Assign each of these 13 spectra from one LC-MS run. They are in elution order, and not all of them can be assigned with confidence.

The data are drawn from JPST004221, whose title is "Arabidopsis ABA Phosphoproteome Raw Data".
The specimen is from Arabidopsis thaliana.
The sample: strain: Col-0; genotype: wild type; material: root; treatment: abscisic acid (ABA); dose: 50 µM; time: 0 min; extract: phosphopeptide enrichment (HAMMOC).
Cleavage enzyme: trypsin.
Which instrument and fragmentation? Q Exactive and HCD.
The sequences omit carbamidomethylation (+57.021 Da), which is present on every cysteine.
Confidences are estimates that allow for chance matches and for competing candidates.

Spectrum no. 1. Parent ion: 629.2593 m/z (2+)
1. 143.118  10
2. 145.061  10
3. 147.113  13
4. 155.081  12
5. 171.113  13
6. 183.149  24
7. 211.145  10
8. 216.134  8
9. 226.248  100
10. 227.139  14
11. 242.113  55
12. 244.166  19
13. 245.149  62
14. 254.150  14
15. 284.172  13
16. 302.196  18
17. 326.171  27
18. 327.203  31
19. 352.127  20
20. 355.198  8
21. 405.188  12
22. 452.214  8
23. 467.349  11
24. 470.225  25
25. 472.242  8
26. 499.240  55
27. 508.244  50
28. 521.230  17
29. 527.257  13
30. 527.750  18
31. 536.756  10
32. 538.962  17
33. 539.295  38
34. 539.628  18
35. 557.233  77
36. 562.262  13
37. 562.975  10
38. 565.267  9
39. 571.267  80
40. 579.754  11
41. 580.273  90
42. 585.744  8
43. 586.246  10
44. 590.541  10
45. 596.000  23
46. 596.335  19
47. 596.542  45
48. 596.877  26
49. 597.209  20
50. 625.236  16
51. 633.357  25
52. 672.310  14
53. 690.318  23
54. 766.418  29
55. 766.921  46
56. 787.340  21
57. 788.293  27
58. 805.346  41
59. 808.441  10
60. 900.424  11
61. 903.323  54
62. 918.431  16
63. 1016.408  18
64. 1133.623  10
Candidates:
#1 SGPLDYSSS[+79.9663]HK - likely, 65%
#2 SGPLDYSS[+79.9663]SHK - long shot, 25%
#3 SGPLDYS[+79.9663]SSHK - long shot, 10%
Localization is not certain.
Ions assigned under the best match: 147.113 y1, 284.172 y2, 625.236 y5, 788.293 y6, 903.323 y7, 1016.408 y8, 557.233 y9^2, 585.744 y10^2, 145.061 b2, 242.113 b3, 355.198 b4, 470.225 b5, 527.257 y5-H3PO4, 690.318 y6-H3PO4, 805.346 y7-H3PO4, 918.431 y8-H3PO4, 508.244 y9-H3PO4^2, 536.756 y10-H3PO4^2, 452.214 b5-H2O, 327.203 a4, 580.273 p-H3PO4^2, 326.171 PLD internal, 586.246 y10^2+i

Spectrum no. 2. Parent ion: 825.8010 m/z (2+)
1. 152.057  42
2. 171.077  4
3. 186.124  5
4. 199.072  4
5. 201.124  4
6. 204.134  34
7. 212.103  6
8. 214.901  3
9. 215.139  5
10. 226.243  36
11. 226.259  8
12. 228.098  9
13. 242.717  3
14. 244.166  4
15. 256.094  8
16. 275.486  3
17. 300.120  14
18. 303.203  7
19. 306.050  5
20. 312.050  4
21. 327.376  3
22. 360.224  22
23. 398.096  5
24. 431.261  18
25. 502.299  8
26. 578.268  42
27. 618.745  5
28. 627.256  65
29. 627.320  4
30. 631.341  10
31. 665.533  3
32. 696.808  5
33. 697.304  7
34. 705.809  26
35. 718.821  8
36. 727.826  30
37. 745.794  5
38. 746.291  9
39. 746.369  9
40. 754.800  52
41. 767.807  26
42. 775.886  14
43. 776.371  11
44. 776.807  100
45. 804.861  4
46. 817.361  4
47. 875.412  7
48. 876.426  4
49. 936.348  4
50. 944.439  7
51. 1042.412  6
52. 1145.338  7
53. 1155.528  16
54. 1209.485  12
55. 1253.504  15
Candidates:
#1 T[+79.9663]SEPNS[+79.9663]EDEAAGVGK - toss-up, 60%
#2 TS[+79.9663]EPNS[+79.9663]EDEAAGVGK - toss-up, 40%
Localization is not certain.
Ions assigned under the best match: 204.134 y2, 303.203 y3, 360.224 y4, 431.261 y5, 502.299 y6, 631.341 y7, 746.369 y8, 875.412 y9, 1042.412 y10, 1253.504 y12, 627.256 y12^2, 398.096 b3, 186.124 y2-H2O, 944.439 y10-H3PO4, 1155.528 y12-H3PO4, 578.268 y12-H3PO4^2, 618.745 y12-NH3^2, 171.077 b2-H3PO4, 300.120 b3-H3PO4, 776.807 p-H3PO4^2, 212.103 PN internal

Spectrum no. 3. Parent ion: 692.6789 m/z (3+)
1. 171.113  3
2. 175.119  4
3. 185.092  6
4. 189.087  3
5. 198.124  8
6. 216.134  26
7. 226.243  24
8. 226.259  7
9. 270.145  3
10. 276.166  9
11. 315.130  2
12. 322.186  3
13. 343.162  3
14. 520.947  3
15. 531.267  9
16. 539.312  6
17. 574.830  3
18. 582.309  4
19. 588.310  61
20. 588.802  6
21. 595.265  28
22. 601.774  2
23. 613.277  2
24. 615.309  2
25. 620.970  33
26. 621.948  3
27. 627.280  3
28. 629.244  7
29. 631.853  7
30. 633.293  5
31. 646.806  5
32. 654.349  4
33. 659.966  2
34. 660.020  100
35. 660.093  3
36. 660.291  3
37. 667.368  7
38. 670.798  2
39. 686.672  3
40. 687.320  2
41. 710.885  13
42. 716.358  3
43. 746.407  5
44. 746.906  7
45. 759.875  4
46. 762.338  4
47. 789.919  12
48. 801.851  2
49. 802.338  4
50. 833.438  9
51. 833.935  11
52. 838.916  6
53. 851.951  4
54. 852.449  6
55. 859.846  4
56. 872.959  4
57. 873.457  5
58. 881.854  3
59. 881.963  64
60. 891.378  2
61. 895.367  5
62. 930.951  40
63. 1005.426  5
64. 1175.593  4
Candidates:
#1 SKPSSASANAPPTLRPAS[+79.9663]TR - very likely, 85%
#2 SKPSSASANAPPT[+79.9663]LRPASTR - long shot, 15%
Localization is not certain.
Modifications: phosphorylation on S18
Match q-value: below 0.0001
Ions assigned under the best match: 175.119 y1, 276.166 y2, 1175.593 y10, 759.875 y14^2, 838.916 y16^2, 930.951 y18^2, 620.970 y18^3, 216.134 b2, 716.358 b8, 539.312 y10-H3PO4^2, 574.830 y11-H3PO4^2, 615.309 y11-NH3^2, 631.853 y12-H3PO4^2, 667.368 y13-H3PO4^2, 710.885 y14-H3PO4^2, 746.407 y15-H3PO4^2, 789.919 y16-H3PO4^2, 833.438 y17-H3PO4^2, 881.963 y18-H3PO4^2, 198.124 b2-H2O, 851.951 b18-H3PO4^2, 660.020 p-H3PO4^3, 686.672 p-H2O^3, 185.092 PS internal, 343.162 PSSA internal, 746.906 y15-H3PO4^2+i, 833.935 y17-H3PO4^2+i, 852.449 b18-H3PO4^2+i

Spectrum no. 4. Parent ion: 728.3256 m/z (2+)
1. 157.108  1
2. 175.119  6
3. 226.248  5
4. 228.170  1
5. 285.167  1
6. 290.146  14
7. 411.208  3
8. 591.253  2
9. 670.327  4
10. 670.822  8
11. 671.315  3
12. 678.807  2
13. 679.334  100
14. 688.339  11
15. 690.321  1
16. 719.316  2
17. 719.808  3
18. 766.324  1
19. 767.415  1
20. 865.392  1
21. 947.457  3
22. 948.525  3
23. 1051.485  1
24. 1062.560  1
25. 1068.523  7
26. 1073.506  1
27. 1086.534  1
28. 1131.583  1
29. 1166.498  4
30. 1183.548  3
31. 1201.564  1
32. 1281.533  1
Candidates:
#1 RQGS[+79.9663]SGIVWDDR - very likely, 95%
Modifications: phosphorylation on S4
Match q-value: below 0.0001
Ions assigned: 175.119 y1, 290.146 y2, 591.253 y4, 690.321 y5, 947.457 y8, 285.167 b2, 766.324 b7, 865.392 b8, 1166.498 b10, 1281.533 b11, 157.108 y1-H2O, 1073.506 y10-H3PO4, 1201.564 y11-H3PO4, 411.208 b4-H3PO4, 767.415 b8-H3PO4, 1068.523 b10-H3PO4, 1183.548 b11-H3PO4, 679.334 p-H3PO4^2, 719.316 p-H2O^2, 719.808 p-NH3^2

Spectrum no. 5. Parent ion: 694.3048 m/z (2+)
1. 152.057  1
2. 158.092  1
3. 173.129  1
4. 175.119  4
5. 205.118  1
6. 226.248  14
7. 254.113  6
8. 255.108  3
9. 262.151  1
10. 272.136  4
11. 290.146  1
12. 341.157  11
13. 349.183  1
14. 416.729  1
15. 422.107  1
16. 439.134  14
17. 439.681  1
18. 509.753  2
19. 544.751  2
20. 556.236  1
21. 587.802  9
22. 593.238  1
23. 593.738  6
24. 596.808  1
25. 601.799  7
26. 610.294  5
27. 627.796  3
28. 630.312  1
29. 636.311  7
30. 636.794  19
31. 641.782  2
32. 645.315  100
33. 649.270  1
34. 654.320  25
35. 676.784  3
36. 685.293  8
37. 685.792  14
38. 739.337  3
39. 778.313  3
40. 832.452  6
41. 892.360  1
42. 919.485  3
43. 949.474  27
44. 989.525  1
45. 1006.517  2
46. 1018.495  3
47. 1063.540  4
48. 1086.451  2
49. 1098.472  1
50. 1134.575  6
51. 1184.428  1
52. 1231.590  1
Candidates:
#1 DRS[+79.9663]PLENFSSR - near certain, 99%
Modifications: phosphorylation on S3
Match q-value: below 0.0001
Ions assigned: 175.119 y1, 262.151 y2, 349.183 y3, 610.294 y5, 739.337 y6, 949.474 y8, 636.794 y10^2, 272.136 b2, 439.134 b3, 649.270 b5, 778.313 b6, 892.360 b7, 158.092 y1-NH3, 1018.495 y9-H3PO4, 509.753 y9-H3PO4^2, 587.802 y10-H3PO4^2, 255.108 b2-NH3, 341.157 b3-H3PO4, 422.107 b3-NH3, 645.315 p-H3PO4^2, 685.293 p-H2O^2, 685.792 p-NH3^2

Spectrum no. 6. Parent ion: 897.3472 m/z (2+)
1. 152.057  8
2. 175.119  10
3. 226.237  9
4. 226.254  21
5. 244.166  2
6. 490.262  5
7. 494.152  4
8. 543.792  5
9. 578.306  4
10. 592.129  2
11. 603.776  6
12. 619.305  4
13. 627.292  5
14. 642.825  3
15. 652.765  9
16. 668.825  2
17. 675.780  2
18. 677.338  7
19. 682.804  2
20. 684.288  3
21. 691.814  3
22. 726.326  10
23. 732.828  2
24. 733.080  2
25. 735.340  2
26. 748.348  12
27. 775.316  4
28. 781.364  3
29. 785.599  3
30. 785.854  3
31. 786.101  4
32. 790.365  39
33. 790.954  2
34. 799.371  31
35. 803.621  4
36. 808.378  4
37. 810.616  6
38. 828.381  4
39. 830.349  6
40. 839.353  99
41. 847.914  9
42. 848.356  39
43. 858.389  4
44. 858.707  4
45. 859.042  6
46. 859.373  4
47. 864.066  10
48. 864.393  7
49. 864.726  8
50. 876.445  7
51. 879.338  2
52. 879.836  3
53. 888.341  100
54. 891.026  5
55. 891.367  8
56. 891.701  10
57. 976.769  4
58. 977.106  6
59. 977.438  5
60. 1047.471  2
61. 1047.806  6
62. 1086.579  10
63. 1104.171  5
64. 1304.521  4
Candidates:
#1 EDS[+79.9663]ES[+79.9663]PIKEESLDR - near certain, 99%
Modifications: phosphorylation on S3 and phosphorylation on S5
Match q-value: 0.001
Ions assigned: 175.119 y1, 490.262 y4, 619.305 y5, 748.348 y6, 876.445 y7, 1086.579 y9, 543.792 y9^2, 627.292 y10^2, 691.814 y11^2, 775.316 y12^2, 578.306 y10-H3PO4^2, 642.825 y11-H3PO4^2, 682.804 y11-H2O^2, 726.326 y12-H3PO4^2, 848.356 p-H3PO4^2, 888.341 p-H2O^2

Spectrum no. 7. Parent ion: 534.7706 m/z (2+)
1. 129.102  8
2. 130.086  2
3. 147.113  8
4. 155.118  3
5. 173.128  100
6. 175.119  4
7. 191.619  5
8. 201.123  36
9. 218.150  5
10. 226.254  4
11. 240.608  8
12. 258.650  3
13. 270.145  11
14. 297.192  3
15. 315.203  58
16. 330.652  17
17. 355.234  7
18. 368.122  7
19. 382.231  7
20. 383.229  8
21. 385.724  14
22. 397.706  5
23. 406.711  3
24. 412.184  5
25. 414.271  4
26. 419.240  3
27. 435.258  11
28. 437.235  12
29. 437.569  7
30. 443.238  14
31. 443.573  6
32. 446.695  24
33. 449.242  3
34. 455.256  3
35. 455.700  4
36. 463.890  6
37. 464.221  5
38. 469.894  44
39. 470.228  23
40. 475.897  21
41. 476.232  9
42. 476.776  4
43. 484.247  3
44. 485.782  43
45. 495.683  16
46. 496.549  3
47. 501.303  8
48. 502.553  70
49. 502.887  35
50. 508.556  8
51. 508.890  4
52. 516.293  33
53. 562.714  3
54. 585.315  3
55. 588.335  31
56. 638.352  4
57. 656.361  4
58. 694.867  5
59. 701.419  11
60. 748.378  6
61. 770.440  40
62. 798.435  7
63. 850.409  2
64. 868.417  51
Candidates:
#1 TVS[+79.9663]LSSVPAK - near certain, 99%
Modifications: phosphorylation on S3
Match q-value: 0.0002
Ions assigned: 147.113 y1, 218.150 y2, 315.203 y3, 414.271 y4, 501.303 y5, 588.335 y6, 701.419 y7, 868.417 y8, 484.247 y9^2, 201.123 b2, 368.122 b3, 129.102 y1-H2O, 130.086 y1-NH3, 297.192 y3-H2O, 770.440 y8-H3PO4, 850.409 y8-H2O, 385.724 y8-H3PO4^2, 435.258 y9-H3PO4^2, 270.145 b3-H3PO4, 383.229 b4-H3PO4, 656.361 b7-H3PO4, 173.128 a2, 485.782 p-H3PO4^2

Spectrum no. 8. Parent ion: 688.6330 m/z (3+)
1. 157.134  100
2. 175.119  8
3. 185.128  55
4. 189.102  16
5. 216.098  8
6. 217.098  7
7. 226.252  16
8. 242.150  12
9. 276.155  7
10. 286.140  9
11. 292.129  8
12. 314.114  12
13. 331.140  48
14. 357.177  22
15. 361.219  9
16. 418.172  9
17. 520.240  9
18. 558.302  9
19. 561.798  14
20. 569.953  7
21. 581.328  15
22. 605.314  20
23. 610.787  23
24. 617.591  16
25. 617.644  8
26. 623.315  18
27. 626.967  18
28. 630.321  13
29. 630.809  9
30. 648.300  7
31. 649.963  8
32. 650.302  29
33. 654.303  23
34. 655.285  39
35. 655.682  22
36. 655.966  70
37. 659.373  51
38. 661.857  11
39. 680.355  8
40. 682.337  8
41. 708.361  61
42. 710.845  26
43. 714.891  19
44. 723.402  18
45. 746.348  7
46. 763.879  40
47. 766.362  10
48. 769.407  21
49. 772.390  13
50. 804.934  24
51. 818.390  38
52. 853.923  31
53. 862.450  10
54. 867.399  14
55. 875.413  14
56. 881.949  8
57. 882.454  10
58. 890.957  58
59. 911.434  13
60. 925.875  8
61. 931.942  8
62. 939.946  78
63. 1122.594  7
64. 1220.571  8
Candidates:
#1 S[+79.9663]FNSQLSPANAAES[+79.9663]PQKK - very likely, 90%
Modifications: phosphorylation on S1 and phosphorylation on S14
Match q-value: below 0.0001
Ions assigned: 867.399 y7, 1220.571 y11, 610.787 y11^2, 654.303 y12^2, 710.845 y13^2, 818.390 y15^2, 875.413 y16^2, 242.150 y4-NH3^2, 1122.594 y11-H3PO4, 561.798 y11-H3PO4^2, 605.314 y12-H3PO4^2, 661.857 y13-H3PO4^2, 766.362 y14-NH3^2, 939.946 y17-H2O^2, 217.098 b2-H3PO4, 331.140 b3-H3PO4, 418.172 b4-H3PO4, 746.348 b7-H3PO4

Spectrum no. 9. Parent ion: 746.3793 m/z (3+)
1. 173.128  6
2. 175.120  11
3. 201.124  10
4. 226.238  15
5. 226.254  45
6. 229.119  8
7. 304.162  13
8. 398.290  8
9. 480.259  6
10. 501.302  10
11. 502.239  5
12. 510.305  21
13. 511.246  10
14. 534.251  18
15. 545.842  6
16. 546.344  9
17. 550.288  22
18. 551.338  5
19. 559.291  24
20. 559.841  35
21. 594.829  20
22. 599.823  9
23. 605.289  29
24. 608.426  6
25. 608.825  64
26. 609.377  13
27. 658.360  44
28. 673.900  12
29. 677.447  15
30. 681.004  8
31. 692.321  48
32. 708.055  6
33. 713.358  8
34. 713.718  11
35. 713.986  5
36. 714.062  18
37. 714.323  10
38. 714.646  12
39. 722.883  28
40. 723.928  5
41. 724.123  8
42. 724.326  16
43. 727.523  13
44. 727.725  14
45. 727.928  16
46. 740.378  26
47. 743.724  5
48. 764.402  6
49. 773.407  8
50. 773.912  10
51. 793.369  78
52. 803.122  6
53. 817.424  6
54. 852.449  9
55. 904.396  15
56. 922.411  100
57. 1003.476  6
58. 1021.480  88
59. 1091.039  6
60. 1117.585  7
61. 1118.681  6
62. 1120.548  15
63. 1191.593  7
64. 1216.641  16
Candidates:
#1 LKRPLS[+79.9663]PSSAVVETSATEER - very likely, 90%
#2 LKRPLSPS[+79.9663]SAVVETSATEER - long shot, 10%
Localization is not certain.
Modifications: phosphorylation on S6
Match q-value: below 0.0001
Ions assigned under the best match: 175.120 y1, 304.162 y2, 534.251 y4, 605.289 y5, 692.321 y6, 793.369 y7, 922.411 y8, 1021.480 y9, 511.246 y9^2, 1120.548 y10, 1191.593 y11, 398.290 b3, 608.426 b5, 480.259 b8^2, 1117.585 b10, 559.291 b10^2, 1216.641 b11, 608.825 b11^2, 658.360 b12^2, 722.883 b13^2, 773.407 b14^2, 852.449 b16^2, 904.396 y8-H2O, 1003.476 y9-H2O, 502.239 y9-H2O^2, 677.447 b6-H3PO4, 510.305 b10-H3PO4^2, 550.288 b10-H2O^2, 1118.681 b11-H3PO4, 559.841 b11-H3PO4^2, 599.823 b11-H2O^2, 609.377 b12-H3PO4^2, 673.900 b13-H3PO4^2, 764.402 b14-H2O^2, 713.718 p-H3PO4^3, 740.378 p-H2O^3, 201.124 VE-CO internal, 229.119 VE internal, 773.912 b14^2+i

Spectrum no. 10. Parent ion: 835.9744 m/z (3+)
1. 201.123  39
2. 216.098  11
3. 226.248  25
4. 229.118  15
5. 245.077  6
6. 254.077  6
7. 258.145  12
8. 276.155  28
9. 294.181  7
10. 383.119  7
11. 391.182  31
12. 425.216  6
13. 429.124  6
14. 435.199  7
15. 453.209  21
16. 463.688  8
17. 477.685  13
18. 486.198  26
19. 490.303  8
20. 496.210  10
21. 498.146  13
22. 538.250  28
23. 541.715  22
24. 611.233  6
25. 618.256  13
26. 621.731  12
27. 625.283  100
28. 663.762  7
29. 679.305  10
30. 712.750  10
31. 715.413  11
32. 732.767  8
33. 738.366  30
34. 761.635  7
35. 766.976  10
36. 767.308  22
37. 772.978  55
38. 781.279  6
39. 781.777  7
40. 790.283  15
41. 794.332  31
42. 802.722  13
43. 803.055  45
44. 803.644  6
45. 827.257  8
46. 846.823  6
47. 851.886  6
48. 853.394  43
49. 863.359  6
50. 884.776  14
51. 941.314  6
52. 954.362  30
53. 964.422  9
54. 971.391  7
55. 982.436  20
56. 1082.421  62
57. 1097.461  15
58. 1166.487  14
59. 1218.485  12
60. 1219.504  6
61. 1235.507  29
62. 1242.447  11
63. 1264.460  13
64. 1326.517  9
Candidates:
#1 DLSHPEDCQCS[+79.9663]DEDISFDEK - near certain, 99%
Modifications: phosphorylation on S11
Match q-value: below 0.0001
Ions assigned: 276.155 y2, 391.182 y3, 538.250 y4, 625.283 y5, 738.366 y6, 853.394 y7, 982.436 y8, 1097.461 y9, 1264.460 y10, 712.750 y11^2, 229.118 b2, 453.209 b4, 679.305 b6, 794.332 b7, 954.362 b8, 477.685 b8^2, 1082.421 b9, 541.715 b9^2, 1242.447 b10, 621.731 b10^2, 827.257 b13^2, 884.776 b14^2, 941.314 b15^2, 258.145 y2-H2O, 964.422 y8-H2O, 1166.487 y10-H3PO4, 1326.517 y11-H3PO4, 663.762 y11-H3PO4^2, 435.199 b4-H2O, 201.123 a2, 425.216 a4, 245.077 ED internal

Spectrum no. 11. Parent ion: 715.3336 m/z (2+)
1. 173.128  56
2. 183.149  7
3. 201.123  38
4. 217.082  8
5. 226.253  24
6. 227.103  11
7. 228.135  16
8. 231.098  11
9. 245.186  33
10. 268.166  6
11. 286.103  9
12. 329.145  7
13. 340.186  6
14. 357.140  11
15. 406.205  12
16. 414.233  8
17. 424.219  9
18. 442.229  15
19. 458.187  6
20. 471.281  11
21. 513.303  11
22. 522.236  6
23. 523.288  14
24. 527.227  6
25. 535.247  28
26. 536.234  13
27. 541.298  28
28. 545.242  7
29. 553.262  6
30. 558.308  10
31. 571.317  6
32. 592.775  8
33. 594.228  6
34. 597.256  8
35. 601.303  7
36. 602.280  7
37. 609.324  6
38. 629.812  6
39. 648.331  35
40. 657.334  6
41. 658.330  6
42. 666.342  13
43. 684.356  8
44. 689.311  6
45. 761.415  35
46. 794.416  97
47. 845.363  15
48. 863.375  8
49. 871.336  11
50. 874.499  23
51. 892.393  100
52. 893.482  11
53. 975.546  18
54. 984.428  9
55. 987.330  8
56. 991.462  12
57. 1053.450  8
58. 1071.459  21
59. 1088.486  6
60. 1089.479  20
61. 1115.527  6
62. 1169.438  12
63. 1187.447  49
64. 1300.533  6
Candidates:
#1 SES[+79.9663]ATLLIESSGR - very likely, 95%
Modifications: phosphorylation on S3
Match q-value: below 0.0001
Ions assigned: 406.205 y4, 535.247 y5, 648.331 y6, 761.415 y7, 874.499 y8, 975.546 y9, 217.082 b2, 558.308 y11-H3PO4^2, 286.103 b3-H3PO4, 357.140 b4-H3PO4, 458.187 b5-H3PO4, 684.356 b7-H3PO4, 666.342 p-H3PO4^2

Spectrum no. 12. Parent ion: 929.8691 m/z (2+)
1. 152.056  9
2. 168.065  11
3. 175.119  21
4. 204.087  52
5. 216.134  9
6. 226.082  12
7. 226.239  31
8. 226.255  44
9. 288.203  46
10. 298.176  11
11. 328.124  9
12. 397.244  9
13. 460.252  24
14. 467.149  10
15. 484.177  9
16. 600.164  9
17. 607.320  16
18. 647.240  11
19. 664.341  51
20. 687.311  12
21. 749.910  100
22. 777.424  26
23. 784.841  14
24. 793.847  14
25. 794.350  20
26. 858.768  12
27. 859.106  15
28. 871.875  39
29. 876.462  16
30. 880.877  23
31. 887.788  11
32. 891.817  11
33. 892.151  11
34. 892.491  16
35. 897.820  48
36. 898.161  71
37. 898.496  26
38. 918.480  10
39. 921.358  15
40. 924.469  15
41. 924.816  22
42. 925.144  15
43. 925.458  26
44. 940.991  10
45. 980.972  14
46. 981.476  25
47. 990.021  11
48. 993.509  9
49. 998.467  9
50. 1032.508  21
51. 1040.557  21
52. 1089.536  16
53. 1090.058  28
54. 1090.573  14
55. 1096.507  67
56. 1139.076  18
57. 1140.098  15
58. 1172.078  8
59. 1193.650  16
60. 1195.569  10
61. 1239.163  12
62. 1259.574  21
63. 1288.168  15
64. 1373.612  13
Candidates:
#1 SSSS[+79.9663]GNYDGM[+15.9949]LGFGDLR - toss-up, 50%
#2 SSS[+79.9663]SGNYDGM[+15.9949]LGFGDLR - long shot, 35%
#3 SS[+79.9663]SSGNYDGM[+15.9949]LGFGDLR - long shot, 5%
#4 S[+79.9663]SSSGNYDGM[+15.9949]LGFGDLR - long shot, 5%
Localization is not certain.
Ions assigned under the best match: 175.119 y1, 288.203 y2, 460.252 y4, 607.320 y5, 664.341 y6, 777.424 y7, 924.469 y8, 981.476 y9, 1096.507 y10, 1259.574 y11, 1373.612 y12, 687.311 y12^2, 600.164 b6, 1032.508 y10-CH4SO, 1195.569 y11-CH4SO, 793.847 y15-H3PO4^2, 880.877 p-H3PO4^2, 921.358 p-NH3^2, 794.350 y15-H3PO4^2+i

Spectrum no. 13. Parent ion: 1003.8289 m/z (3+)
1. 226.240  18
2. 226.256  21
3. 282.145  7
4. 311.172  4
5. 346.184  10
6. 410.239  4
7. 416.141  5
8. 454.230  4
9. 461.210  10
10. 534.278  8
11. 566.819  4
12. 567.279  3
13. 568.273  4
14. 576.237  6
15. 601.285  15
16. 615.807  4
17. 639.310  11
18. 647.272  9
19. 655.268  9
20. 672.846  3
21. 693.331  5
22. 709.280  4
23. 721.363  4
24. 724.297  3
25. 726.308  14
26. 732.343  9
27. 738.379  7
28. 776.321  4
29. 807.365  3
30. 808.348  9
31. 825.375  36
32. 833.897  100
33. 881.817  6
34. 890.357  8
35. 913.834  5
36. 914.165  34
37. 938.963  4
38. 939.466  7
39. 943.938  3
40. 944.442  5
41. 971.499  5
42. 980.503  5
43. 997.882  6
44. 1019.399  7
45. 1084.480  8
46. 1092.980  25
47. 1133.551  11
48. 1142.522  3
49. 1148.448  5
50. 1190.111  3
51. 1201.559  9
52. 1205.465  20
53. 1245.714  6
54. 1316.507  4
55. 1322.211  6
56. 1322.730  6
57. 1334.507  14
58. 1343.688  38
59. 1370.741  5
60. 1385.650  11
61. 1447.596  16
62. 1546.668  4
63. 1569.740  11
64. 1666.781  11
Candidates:
#1 NRPPS[+79.9663]PPPPLPLPPSPSPPPSQQMSSSR - very likely, 90%
Modifications: phosphorylation on S5
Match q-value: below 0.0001
Ions assigned: 1201.559 y11, 601.285 y11^2, 1385.650 y13, 693.331 y13^2, 1569.740 y15, 1666.781 y16, 833.897 y16^2, 938.963 y18^2, 1133.551 b10, 567.279 b10^2, 615.807 b11^2, 1343.688 b12, 825.375 y16-NH3^2, 534.278 b5-H3PO4, 808.348 b7-H2O, 566.819 b11-H3PO4^2, 1245.714 b12-H3PO4, 282.145 PPS internal, 939.466 y18^2+i